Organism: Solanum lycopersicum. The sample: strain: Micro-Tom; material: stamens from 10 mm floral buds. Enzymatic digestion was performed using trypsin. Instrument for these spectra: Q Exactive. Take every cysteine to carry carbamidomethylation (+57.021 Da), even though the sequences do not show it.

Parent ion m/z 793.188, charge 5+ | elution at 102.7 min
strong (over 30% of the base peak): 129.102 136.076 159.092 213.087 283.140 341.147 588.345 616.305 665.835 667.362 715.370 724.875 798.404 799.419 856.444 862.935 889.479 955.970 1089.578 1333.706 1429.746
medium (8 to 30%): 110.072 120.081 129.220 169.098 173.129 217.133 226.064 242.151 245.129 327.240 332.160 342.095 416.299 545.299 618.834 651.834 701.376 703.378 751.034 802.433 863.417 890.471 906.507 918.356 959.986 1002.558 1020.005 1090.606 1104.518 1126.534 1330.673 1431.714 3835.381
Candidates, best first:
* KVVSFVGMHMDVVPANPDQWEFDPFSLSVDGDKLR	99%
Modified residues: none
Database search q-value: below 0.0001
Precursor neutral mass: 3960.904 Da
Order not shown by the fragments: K1-V3, S4-D11, P14-A15, P17-D18, G31-D32, K33-R35
Explained peaks: 416.299 [y3] | 588.345 [y5] | 703.378 [y6] | 802.433 [y7] | 889.479 [y8] | 1002.558 [y9] | 1089.578 [y10] | 545.299 [y10 2+] | 618.834 [y11 2+] | 1333.706 [y12] | 667.362 [y12 2+] | 724.875 [y13 2+] | 798.404 [y14 2+] | 862.935 [y15 2+] | 955.970 [y16 2+] | 1020.005 [y17 2+] | 751.034 [y19 3+] | 327.240 [b3] | 616.305 [b11 2+] | 1330.673 [b12] | 665.835 [b12 2+] | 1429.746 [b13] | 715.370 [b13 2+] | 799.419 [b15 2+] | 856.444 [b16 2+] | 1431.714 [y13-NH3] | 169.098 [internal PA] | 213.087 [internal PD] | 217.133 [internal PF-CO] | 245.129 [internal PF] | 283.140 [internal PAN] | 332.160 [internal PFS] | 341.147 [internal PDQ] | 110.072 [imm(H)] | 120.081 [imm(F)] | 159.092 [imm(W)]